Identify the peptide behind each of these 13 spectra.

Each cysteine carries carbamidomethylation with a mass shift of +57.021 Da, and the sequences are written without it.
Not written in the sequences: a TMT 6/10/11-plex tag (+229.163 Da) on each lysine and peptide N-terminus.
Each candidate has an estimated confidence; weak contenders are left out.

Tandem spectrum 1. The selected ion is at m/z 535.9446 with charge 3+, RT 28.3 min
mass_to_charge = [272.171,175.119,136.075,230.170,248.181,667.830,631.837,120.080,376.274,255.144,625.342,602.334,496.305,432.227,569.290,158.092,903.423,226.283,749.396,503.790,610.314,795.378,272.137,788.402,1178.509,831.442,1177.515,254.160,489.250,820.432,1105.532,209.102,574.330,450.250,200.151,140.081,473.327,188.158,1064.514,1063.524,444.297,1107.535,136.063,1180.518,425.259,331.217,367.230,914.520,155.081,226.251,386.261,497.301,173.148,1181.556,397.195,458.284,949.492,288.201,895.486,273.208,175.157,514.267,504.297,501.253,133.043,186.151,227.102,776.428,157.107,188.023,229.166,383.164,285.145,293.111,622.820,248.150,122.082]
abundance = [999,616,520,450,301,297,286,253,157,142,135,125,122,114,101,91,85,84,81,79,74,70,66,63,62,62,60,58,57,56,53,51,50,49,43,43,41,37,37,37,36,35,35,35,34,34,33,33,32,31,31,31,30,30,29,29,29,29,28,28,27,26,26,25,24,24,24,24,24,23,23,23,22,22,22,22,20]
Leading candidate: SDGLFAQDRDPR [very high]
Theoretical neutral mass: 1604.8110 Da | Residues whose order the peaks leave open: S1-D2, Q7-D8
Peak annotations: 272.171 = y2; 175.119 = y1; 230.170 = intact tag; 667.830 = b10^2; 120.080 = imm(F); 255.144 = y2-NH3; 602.334 = b4; 432.227 = b2; 158.092 = y1-NH3; 749.396 = b5; 610.314 = b9^2; 272.137 = int(DR); 254.160 = y2-H2O; 489.250 = b3; 820.432 = b6; 1063.524 = b8; 157.107 = y1-H2O

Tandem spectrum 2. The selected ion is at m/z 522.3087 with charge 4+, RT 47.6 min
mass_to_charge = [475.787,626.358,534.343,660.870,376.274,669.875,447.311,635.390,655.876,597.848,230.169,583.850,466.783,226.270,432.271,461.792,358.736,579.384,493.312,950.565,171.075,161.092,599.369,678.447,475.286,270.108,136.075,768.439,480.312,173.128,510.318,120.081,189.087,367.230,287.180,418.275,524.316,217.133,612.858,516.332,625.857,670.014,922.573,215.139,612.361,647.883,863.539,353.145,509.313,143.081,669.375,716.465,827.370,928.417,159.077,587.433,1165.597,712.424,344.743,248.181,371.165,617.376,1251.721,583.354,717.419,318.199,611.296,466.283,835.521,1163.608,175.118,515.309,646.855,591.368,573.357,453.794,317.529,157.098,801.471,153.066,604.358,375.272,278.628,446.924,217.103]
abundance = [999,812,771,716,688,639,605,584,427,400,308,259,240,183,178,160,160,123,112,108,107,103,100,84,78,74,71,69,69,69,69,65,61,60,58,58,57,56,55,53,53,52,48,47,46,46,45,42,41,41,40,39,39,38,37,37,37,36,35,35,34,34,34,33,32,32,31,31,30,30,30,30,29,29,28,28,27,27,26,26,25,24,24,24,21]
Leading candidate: KEFSPFGSITSAK [very high]
Theoretical neutral mass: 2085.2079 Da | Residues whose order the peaks leave open: K1-E2
Peak annotations: 475.787 = b4^2; 626.358 = b7^2; 534.343 = y3; 660.870 = b8-H2O^2; 376.274 = y1; 669.875 = b8^2; 447.311 = y2; 635.390 = y4; 597.848 = b6^2; 230.169 = intact tag; 466.783 = b4-H2O^2; 432.271 = b3^2; 358.736 = b2^2; 950.565 = b4; 171.075 = int(TS-H2O); 161.092 = int(TS-CO); 120.081 = imm(F); 189.087 = int(TS); 524.316 = b5^2; 516.332 = y3-H2O; 922.573 = a4; 215.139 = int(IT); 863.539 = b3; 716.465 = b2; 159.077 = int(SA); 617.376 = y4-H2O; 318.199 = y4^2; 515.309 = b5-H2O^2

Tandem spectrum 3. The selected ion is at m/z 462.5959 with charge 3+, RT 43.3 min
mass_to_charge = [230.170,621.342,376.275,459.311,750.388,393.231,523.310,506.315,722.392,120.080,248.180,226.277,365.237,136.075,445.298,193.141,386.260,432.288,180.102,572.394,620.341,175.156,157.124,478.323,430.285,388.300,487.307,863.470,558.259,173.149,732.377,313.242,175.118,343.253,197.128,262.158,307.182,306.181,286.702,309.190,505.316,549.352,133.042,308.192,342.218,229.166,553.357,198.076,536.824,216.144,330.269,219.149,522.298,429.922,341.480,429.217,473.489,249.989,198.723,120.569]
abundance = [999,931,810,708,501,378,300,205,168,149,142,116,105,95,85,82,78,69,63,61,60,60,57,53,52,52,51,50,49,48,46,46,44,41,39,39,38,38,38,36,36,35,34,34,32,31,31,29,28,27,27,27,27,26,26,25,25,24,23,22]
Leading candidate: YLDELM[+15.9949]K [very high]
Theoretical neutral mass: 1384.7678 Da | Residues whose order the peaks leave open: none
Peak annotations: 230.170 = intact tag; 621.342 = b3; 376.275 = y1; 459.311 = y2-CH4SO; 750.388 = b4; 393.231 = b1; 523.310 = y2; 506.315 = b2; 722.392 = a4; 365.237 = a1; 136.075 = imm(Y); 572.394 = y3-CH4SO; 478.323 = a2; 863.470 = b5; 732.377 = b4-H2O; 262.158 = y2^2

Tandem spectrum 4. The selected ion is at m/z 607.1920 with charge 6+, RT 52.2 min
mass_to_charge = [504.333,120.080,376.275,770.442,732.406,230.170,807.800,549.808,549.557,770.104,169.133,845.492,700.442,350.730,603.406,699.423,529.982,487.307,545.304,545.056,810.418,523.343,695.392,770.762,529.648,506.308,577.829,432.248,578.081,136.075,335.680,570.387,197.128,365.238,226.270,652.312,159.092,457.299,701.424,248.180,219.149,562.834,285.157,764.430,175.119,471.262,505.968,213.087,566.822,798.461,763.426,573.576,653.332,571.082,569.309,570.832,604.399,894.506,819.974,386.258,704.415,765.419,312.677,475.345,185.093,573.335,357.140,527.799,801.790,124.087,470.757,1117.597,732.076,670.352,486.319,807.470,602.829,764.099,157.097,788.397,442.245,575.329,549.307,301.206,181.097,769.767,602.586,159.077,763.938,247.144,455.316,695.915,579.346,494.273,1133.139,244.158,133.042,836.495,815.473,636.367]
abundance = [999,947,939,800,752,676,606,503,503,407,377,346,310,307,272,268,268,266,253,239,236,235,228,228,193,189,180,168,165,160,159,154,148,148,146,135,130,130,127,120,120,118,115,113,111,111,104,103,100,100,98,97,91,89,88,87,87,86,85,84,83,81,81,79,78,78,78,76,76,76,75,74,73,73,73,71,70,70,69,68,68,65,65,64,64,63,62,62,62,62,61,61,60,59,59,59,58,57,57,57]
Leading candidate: AMHTPKPSVGEEKDIIIFVGTPVQK [very high]
Theoretical neutral mass: 3637.1089 Da | Residues whose order the peaks leave open: P5-K6, P7-V9, G10-D14, V19-T21
Peak annotations: 504.333 = y2; 120.080 = imm(F); 376.275 = y1; 770.442 = b15^3 iso1; 732.406 = b14^3; 230.170 = intact tag; 807.800 = b16^3; 770.104 = b15^3; 845.492 = b17^3; 700.442 = y4; 350.730 = y4^2; 603.406 = y3; 487.307 = y2-NH3; 432.248 = b2; 335.680 = b4^2; 562.834 = b6^2; 285.157 = b3^2; 569.309 = b3; 894.506 = b18^3; 704.415 = b9^2; 670.352 = b4; 486.319 = y2-H2O; 301.206 = b1; 244.158 = y2-NH3^2

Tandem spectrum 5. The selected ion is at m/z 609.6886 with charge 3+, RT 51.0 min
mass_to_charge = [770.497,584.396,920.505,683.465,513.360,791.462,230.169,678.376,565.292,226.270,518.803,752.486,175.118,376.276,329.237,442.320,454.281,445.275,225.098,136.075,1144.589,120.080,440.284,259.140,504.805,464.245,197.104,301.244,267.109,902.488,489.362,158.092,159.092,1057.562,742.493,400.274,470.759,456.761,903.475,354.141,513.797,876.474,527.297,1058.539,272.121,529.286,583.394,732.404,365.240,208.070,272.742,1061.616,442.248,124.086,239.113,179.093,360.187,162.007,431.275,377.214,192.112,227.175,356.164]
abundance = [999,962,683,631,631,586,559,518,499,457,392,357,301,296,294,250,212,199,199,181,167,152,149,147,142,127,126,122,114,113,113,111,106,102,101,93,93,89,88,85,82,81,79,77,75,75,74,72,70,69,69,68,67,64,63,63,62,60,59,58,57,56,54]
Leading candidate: VIAAVSHELITSTTR [very high]
Theoretical neutral mass: 1826.0465 Da | Residues whose order the peaks leave open: none
Peak annotations: 770.497 = b6; 584.396 = b4; 920.505 = y8; 683.465 = b5; 513.360 = b3; 791.462 = y7; 230.169 = intact tag; 678.376 = y6; 565.292 = y5; 518.803 = b8^2; 752.486 = b6-H2O; 175.118 = y1; 329.237 = b1; 442.320 = b2; 454.281 = b7^2; 445.275 = b7-H2O^2; 225.098 = int(SH); 1144.589 = y10; 259.140 = y2-NH3; 464.245 = y4; 197.104 = int(SH-CO); 301.244 = a1; 267.109 = int(HE); 902.488 = y8-H2O; 158.092 = y1-NH3; 1057.562 = y9; 903.475 = y8-NH3; 354.141 = int(SHE); 529.286 = y9^2; 239.113 = int(HE-CO); 360.187 = y3-NH3; 377.214 = y3; 227.175 = int(LI)

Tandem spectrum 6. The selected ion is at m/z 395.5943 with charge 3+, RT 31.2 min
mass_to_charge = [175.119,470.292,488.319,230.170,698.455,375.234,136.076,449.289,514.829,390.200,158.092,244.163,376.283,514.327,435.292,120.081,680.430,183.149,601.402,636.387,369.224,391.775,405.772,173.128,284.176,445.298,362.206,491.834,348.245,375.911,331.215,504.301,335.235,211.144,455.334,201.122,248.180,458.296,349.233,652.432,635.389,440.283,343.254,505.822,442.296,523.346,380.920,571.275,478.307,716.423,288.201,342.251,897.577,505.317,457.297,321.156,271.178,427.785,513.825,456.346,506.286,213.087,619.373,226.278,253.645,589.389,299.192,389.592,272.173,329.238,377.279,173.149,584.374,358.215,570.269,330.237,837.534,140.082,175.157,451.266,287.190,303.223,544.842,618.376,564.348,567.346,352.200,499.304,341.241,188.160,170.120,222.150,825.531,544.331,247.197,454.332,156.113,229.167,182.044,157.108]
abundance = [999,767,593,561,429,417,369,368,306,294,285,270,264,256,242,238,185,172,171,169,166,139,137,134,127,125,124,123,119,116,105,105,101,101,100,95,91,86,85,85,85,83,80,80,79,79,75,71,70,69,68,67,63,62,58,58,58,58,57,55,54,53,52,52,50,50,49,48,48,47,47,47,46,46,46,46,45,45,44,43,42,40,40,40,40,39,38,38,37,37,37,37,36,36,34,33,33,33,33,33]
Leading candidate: TRPLLSIR [very high]
Theoretical neutral mass: 1183.7604 Da | Residues whose order the peaks leave open: none
Peak annotations: 175.119 = y1; 470.292 = b2-NH3; 488.319 = y4; 230.170 = intact tag; 698.455 = y6; 375.234 = y3; 449.289 = b6^2; 158.092 = y1-NH3; 244.163 = b2^2; 680.430 = b4-NH3; 183.149 = int(PL-CO); 601.402 = y5; 405.772 = b5^2; 173.128 = int(LS-CO); 284.176 = b3-NH3^2; 331.215 = b1; 211.144 = int(PL); 201.122 = int(LS); 349.233 = b4^2; 440.283 = b6-H2O^2; 288.201 = y2; 897.577 = b6; 271.178 = y2-NH3; 427.785 = y7^2; 389.592 = parent-H2O^3; 584.374 = b3; 837.534 = y7-NH3; 303.223 = a1; 567.346 = b3-NH3; 157.108 = y1-H2O

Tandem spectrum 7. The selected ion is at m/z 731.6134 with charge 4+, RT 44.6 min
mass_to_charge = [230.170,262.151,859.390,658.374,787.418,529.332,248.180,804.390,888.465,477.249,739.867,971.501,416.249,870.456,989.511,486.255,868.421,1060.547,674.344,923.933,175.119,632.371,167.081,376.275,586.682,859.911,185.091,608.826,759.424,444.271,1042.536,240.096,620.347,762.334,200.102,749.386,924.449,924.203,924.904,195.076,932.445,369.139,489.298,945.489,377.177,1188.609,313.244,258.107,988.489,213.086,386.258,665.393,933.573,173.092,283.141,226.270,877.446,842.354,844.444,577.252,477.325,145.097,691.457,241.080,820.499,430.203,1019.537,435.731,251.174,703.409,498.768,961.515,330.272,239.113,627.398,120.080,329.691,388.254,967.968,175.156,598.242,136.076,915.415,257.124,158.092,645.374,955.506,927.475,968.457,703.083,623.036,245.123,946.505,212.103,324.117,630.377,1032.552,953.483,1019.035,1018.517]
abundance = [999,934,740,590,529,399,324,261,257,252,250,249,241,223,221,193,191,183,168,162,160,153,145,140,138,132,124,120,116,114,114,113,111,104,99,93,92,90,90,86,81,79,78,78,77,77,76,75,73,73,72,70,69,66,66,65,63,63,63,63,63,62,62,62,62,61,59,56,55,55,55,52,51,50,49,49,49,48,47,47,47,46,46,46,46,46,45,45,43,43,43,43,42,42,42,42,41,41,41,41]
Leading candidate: WIEETTAQQEMMKPGQAEDSR [very high]
Theoretical neutral mass: 2922.4257 Da | Residues whose order the peaks leave open: G15-Q16, A17-E18
Peak annotations: 230.170 = intact tag; 262.151 = y2; 859.390 = y8; 658.374 = b3; 787.418 = b4; 529.332 = b2; 804.390 = y12^2; 888.465 = b5; 739.867 = y11^2; 971.501 = b6-H2O; 416.249 = b1; 870.456 = b5-H2O; 989.511 = b6; 868.421 = y13^2; 1060.547 = b7; 674.344 = y10^2; 923.933 = y14-NH3^2; 175.119 = y1; 859.911 = y13-NH3^2; 608.826 = y9^2; 759.424 = a4; 1042.536 = b7-H2O; 240.096 = int(QE-H2O); 620.347 = int(MMK); 762.334 = y7; 200.102 = int(AQ); 749.386 = int(EMMK); 932.445 = y14^2; 377.177 = y3; 1188.609 = b8; 258.107 = int(QE); 173.092 = int(TA); 283.141 = int(PGQ); 842.354 = y8-NH3; 577.252 = y5; 145.097 = int(TA-CO); 430.203 = y8^2; 961.515 = a6; 388.254 = a1; 967.968 = y15^2; 598.242 = int(PGQAED); 257.124 = int(QQ); 158.092 = y1-NH3; 245.123 = y2-NH3; 630.377 = a3; 1032.552 = a7

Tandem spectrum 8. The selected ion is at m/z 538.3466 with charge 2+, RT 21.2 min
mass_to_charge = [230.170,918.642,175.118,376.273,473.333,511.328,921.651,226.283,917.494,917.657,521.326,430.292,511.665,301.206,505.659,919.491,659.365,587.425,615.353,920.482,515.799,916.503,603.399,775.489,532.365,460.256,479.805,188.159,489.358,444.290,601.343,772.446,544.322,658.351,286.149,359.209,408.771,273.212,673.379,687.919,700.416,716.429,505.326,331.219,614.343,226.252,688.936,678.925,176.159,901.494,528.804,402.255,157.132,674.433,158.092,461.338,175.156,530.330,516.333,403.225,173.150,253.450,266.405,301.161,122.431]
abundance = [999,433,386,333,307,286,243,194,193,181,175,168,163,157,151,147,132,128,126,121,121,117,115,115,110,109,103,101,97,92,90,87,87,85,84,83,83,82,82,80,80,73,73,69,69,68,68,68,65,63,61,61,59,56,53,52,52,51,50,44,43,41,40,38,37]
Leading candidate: ATAAGVK [very high]
Theoretical neutral mass: 1074.6803 Da | Residues whose order the peaks leave open: none
Peak annotations: 230.170 = intact tag; 376.273 = y1; 301.206 = b1; 603.399 = y4; 775.489 = y6; 532.365 = y3; 601.343 = b5; 544.322 = b4; 273.212 = a1; 700.416 = b6; 402.255 = b2; 674.433 = y5; 516.333 = a4

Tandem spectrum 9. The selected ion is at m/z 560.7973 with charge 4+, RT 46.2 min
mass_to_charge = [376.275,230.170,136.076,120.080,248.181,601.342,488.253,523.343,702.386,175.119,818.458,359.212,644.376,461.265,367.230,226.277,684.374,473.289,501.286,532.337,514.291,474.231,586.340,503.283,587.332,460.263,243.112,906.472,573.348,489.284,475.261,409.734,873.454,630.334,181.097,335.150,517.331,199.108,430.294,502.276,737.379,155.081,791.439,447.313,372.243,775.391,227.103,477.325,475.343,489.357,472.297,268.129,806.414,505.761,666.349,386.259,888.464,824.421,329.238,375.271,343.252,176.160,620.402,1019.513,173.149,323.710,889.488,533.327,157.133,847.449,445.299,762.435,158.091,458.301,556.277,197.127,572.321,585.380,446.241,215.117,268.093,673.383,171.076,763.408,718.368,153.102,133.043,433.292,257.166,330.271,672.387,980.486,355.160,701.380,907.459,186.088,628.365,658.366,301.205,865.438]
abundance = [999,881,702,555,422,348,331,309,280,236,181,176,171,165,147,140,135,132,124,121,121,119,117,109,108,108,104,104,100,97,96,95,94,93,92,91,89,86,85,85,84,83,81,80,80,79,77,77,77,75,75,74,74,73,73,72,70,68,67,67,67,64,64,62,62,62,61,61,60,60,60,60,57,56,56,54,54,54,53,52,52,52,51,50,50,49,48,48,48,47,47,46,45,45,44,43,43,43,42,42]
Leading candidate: EDLMGLAIGTHGSNIQQAR [high]
Theoretical neutral mass: 2239.1582 Da | Residues whose order the peaks leave open: A7-G9, G12-I15, Q16-A18
Peak annotations: 230.170 = intact tag; 175.119 = y1; 359.212 = b1; 684.374 = b11^2; 474.231 = b2; 587.332 = b3; 873.454 = y8; 502.276 = y4; 775.391 = b5; 505.761 = y9^2; 888.464 = b6; 158.091 = y1-NH3; 556.277 = y10^2; 446.241 = a2; 718.368 = b4

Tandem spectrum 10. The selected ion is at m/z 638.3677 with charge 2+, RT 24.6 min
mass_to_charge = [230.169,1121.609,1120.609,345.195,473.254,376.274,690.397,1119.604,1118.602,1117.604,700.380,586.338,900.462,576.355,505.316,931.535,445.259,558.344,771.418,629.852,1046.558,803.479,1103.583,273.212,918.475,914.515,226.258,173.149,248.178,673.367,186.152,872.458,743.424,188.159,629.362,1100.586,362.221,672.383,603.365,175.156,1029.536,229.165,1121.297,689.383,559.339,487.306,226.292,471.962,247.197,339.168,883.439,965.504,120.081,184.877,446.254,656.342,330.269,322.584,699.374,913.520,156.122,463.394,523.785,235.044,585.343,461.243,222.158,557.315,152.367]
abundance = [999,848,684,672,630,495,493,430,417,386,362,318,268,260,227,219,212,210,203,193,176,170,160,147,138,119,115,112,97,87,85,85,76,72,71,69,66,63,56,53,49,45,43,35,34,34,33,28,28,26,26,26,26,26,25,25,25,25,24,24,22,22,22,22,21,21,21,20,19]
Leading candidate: DQINAEK [very high]
Theoretical neutral mass: 1274.7236 Da | Residues whose order the peaks leave open: none
Peak annotations: 230.169 = intact tag; 345.195 = b1; 473.254 = b2; 376.274 = y1; 690.397 = y4; 700.380 = b4; 586.338 = b3; 900.462 = b6; 576.355 = y3; 505.316 = y2; 931.535 = y6; 445.259 = a2; 558.344 = a3; 771.418 = b5; 629.852 = parent-NH3^2; 803.479 = y5; 914.515 = y6-NH3; 673.367 = y4-NH3; 743.424 = a5; 629.362 = parent-H2O^2; 672.383 = y4-H2O; 487.306 = y2-H2O; 883.439 = b6-NH3; 913.520 = y6-H2O

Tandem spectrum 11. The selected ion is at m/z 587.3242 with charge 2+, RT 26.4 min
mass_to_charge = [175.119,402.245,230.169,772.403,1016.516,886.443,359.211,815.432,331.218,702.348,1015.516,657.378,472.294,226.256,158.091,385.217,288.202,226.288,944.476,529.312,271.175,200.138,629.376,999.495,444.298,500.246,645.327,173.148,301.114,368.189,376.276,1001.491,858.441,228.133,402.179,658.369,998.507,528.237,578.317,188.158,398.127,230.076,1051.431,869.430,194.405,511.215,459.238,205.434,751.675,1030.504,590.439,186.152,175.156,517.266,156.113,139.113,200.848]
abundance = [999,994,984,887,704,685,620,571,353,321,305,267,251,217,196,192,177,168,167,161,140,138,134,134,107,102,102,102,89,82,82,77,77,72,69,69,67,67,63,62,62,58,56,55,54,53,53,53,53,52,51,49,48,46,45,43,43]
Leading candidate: ELGGADNIR [very high]
Theoretical neutral mass: 1172.6352 Da | Residues whose order the peaks leave open: G4-A5
Peak annotations: 175.119 = y1; 402.245 = y3; 230.169 = intact tag; 772.403 = b6; 886.443 = b7; 359.211 = b1; 815.432 = y8; 331.218 = a1; 702.348 = y7; 657.378 = b5; 472.294 = b2; 158.091 = y1-NH3; 385.217 = y3-NH3; 288.202 = y2; 529.312 = b3; 271.175 = y2-NH3; 200.138 = int(NI-CO); 629.376 = a5; 444.298 = a2; 500.246 = y4-NH3; 645.327 = y6; 301.114 = int(ADN); 228.133 = int(NI); 578.317 = parent-H2O^2; 230.076 = int(DN); 517.266 = y4

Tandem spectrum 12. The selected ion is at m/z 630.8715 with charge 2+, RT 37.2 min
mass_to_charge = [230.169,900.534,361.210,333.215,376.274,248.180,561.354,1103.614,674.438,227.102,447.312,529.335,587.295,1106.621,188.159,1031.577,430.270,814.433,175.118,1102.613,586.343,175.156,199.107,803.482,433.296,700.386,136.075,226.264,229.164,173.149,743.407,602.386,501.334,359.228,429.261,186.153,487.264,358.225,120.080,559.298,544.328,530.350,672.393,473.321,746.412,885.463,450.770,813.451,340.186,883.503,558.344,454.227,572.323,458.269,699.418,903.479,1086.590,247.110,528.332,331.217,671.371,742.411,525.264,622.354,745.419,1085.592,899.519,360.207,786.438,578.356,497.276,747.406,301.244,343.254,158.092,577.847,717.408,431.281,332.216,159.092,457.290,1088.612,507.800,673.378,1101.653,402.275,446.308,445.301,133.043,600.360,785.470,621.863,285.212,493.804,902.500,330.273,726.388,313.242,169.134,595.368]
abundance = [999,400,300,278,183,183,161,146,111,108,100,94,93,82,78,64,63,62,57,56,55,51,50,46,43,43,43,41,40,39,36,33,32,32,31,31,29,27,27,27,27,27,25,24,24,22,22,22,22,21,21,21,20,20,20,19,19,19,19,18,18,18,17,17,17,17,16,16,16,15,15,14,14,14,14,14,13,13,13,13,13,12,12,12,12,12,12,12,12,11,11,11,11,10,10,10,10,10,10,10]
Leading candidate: MPEINAK [very high]
Theoretical neutral mass: 1259.7313 Da | Residues whose order the peaks leave open: none
Peak annotations: 230.169 = intact tag; 900.534 = y6; 361.210 = b1; 333.215 = a1; 376.274 = y1; 561.354 = y3; 674.438 = y4; 447.312 = y2; 430.270 = a2; 814.433 = b5; 803.482 = y5; 700.386 = b4; 544.328 = y3-NH3; 672.393 = a4; 885.463 = b6; 450.770 = y6^2; 340.186 = int(PEI); 883.503 = y6-NH3; 454.227 = int(PEIN); 525.264 = int(PEINA); 622.354 = parent-NH3^2; 786.438 = a5; 785.470 = y5-H2O; 621.863 = parent-H2O^2

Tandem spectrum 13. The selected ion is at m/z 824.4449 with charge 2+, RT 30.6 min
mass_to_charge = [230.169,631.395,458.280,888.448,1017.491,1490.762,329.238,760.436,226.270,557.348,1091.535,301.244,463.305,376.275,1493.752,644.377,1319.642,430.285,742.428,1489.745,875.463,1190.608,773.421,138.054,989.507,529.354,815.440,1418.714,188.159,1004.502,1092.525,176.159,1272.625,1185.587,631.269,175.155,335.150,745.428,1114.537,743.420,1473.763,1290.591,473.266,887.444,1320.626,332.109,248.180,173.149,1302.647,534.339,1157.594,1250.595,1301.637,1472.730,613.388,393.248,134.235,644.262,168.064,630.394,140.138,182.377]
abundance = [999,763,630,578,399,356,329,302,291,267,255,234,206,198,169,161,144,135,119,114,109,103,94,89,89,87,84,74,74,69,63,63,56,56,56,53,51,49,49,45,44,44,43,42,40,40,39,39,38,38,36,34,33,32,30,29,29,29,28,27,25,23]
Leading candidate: VEVSEDEPASK [very high]
Theoretical neutral mass: 1646.8769 Da | Residues whose order the peaks leave open: none
Peak annotations: 230.169 = intact tag; 631.395 = y4; 458.280 = b2; 888.448 = b6; 1017.491 = b7; 329.238 = b1; 760.436 = y5; 557.348 = b3; 1091.535 = y8; 301.244 = a1; 463.305 = y2; 376.275 = y1; 644.377 = b4; 1319.642 = y10; 430.285 = a2; 742.428 = y5-H2O; 875.463 = y6; 1190.608 = y9; 773.421 = b5; 529.354 = a3; 815.440 = parent-H2O^2; 1004.502 = y7; 1272.625 = b10; 1185.587 = b9; 745.428 = a5; 1114.537 = b8; 743.420 = y5-NH3; 332.109 = int(SED); 1302.647 = y10-H2O iso1; 534.339 = y3; 1301.637 = y10-H2O; 613.388 = y4-H2O

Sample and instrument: The sample under study is from Homo sapiens. The study examines how the kinase MST4 drives osteosarcoma cell proliferation. SaOS-2 osteosarcoma cells overexpressing MST4 were compared with empty-vector control cells (three dish replicates each) by TMT-labelled quantitative proteomics, with follow-up PRM validation and siRNA knockdown of candidate proteins. Experimental condition: strain: SaOS-2; material: osteosarcoma cells; tmt mix: MST4 overexpression and empty vector control, three replicates each. Digested with trypsin. Instrument and fragmentation method: Orbitrap Fusion, HCD.